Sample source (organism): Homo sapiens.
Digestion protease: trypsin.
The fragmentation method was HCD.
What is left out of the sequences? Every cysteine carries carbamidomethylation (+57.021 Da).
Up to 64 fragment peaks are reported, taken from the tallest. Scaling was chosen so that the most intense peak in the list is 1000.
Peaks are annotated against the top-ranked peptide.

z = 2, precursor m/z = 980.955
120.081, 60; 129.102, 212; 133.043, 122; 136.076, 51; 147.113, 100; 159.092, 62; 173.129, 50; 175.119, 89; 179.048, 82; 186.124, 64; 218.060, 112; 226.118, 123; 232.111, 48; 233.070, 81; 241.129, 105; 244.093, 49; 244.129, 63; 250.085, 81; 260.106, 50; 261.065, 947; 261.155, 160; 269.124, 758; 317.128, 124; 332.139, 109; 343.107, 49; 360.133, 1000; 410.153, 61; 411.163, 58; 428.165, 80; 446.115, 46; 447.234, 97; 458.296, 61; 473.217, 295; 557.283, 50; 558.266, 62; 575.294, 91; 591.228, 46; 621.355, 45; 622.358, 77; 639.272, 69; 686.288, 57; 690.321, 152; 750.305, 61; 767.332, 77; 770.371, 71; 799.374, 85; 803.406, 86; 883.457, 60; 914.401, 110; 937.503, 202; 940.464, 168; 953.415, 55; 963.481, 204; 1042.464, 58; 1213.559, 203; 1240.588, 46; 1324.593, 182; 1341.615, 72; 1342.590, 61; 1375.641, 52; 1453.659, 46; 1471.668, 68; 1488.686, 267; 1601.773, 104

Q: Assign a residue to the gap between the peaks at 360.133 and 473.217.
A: The observed gap, 113.084, agrees with the residue mass of leucine or isoleucine (L/I), 113.084.

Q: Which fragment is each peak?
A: y1 +K at 147.113 | y2 +N at 261.155 | y3 +W at 447.234 | y4 +Q at 575.294 | y5 +D at 690.321 | y6 +I at 803.406 | y7 +H at 940.464 | y10 +GTD at 1213.559 | y11 +Q at 1341.615 | y12 +F at 1488.686 | y13 +I at 1601.773 | b2 +(carb)-GC at 261.065 | b3 +V at 360.133 | b4 +I at 473.217 | y1-18 at 129.102 | y2-17 at 244.129 | y4-18 at 557.283 | y4-17 at 558.266 | y11-17 at 1324.593 | y12-17 at 1471.668 | a2 at 233.070 | a3 at 332.139 | CV-28 internal at 232.111 | DQ internal at 244.093 | CV internal at 260.106 | GTDH internal at 411.163 | immonium F at 120.081 | immonium C(cam) at 133.043 | immonium W at 159.092

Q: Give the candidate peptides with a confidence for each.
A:
1) (carb)-GCVIFQGTDHIDQWNK, 99%

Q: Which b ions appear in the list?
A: b2, b3 and b4.

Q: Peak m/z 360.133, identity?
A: Assignment for m/z 360.133: b3, i.e. the first 3 residues (GCV), charge 1+.

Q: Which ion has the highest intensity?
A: m/z 360.133 = b3; the first 3 residues (GCV), charge 1+.